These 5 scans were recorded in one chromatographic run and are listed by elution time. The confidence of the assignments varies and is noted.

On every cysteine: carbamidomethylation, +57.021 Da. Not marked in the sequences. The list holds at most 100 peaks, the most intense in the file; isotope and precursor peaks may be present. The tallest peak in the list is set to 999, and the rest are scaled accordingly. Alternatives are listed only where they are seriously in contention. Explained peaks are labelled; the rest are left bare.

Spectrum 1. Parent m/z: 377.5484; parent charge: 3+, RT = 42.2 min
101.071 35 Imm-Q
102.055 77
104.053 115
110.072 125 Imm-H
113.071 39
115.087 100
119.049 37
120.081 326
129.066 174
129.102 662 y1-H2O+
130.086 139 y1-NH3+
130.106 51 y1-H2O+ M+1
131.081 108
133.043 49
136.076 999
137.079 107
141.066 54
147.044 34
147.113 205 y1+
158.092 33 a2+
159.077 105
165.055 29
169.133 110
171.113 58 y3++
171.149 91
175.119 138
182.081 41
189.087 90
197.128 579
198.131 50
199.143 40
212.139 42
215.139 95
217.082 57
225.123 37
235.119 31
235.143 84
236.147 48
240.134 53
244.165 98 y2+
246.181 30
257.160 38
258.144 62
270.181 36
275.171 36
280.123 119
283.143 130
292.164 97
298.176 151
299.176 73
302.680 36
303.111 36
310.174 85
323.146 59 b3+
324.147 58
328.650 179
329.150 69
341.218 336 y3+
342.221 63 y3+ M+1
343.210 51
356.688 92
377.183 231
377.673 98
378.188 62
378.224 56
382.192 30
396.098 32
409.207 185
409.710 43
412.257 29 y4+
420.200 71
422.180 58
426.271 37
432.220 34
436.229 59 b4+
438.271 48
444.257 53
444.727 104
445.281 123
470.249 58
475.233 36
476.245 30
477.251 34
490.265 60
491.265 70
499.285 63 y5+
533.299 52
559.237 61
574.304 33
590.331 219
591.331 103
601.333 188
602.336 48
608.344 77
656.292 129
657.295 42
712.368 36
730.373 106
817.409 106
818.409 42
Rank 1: GQHLPVSAPPK
Posterior probability: 90%
Formula: C51H83N15O14
Residues whose order the peaks leave open: G1-H3, P5-V6

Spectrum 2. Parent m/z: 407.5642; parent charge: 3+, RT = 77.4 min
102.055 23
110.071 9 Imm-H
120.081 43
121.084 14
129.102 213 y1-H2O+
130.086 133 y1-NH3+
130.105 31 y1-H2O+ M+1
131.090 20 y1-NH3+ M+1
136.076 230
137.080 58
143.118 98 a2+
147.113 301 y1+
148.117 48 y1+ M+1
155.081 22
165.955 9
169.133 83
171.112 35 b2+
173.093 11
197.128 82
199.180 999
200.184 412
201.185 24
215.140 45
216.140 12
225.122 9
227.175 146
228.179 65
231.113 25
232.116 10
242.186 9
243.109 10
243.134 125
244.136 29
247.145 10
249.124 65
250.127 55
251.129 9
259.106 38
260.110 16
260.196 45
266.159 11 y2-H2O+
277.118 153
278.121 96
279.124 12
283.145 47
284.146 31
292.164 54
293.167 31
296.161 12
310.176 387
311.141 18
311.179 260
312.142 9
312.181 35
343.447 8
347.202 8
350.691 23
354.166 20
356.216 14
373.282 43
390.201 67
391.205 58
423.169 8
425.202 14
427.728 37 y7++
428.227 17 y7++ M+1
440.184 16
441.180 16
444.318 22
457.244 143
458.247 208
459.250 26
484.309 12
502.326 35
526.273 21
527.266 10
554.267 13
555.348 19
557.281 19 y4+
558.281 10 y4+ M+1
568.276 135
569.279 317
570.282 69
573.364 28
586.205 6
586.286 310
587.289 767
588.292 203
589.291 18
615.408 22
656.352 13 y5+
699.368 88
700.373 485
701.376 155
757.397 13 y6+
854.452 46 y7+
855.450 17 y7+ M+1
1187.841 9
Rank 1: AVPVPTVSWHK
Posterior probability: 90%
Formula: C58H89N15O14
Residues whose order the peaks leave open: A1-V2, P3-V4, S8-H10

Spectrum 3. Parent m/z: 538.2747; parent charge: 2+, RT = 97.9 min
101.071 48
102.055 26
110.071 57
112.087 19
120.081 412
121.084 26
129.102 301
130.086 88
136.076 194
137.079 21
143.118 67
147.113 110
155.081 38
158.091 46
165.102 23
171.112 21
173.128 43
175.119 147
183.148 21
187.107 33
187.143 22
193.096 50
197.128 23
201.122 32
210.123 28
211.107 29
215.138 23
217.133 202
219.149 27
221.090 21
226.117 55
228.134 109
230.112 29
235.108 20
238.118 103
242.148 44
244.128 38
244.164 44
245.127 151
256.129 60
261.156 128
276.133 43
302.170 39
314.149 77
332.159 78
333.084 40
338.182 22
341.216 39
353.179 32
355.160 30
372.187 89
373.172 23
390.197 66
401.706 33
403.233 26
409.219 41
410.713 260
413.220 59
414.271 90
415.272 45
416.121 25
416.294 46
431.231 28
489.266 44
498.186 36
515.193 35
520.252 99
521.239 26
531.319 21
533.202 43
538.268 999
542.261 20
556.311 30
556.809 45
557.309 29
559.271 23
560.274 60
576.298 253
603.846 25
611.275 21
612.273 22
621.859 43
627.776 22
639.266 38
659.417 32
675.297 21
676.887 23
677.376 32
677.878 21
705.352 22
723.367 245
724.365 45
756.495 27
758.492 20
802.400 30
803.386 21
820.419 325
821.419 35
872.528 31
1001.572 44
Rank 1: unknown

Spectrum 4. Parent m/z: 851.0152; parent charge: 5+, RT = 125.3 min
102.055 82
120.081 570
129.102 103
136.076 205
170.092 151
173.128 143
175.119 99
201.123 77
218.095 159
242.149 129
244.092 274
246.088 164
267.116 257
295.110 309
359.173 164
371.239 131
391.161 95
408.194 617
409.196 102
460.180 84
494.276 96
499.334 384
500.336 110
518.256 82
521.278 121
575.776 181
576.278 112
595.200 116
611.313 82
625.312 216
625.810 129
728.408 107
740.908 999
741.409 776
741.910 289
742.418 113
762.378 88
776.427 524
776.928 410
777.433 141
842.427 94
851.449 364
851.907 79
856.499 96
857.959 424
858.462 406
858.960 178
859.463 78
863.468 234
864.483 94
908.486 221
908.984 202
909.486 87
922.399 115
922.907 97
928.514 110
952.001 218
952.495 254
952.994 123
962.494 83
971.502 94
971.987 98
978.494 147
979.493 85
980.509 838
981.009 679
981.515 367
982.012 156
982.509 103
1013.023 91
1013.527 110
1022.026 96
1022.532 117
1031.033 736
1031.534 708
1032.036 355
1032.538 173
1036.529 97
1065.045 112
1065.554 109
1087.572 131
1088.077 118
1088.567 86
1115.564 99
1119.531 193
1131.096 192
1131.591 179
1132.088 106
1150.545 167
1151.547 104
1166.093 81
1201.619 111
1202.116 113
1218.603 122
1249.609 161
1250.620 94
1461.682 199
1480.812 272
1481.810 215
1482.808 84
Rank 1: no confident match

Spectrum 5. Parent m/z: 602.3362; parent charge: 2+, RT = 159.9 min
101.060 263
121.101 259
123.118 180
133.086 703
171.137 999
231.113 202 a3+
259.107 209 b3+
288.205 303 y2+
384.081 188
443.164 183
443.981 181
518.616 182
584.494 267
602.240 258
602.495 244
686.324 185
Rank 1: NGSLMREKIR
Posterior probability: 30%

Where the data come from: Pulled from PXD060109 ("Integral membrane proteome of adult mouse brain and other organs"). This one is from Mus musculus. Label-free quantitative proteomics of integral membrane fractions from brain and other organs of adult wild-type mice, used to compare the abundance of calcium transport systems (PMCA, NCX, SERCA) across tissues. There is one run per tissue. Proteolytic enzyme: trypsin.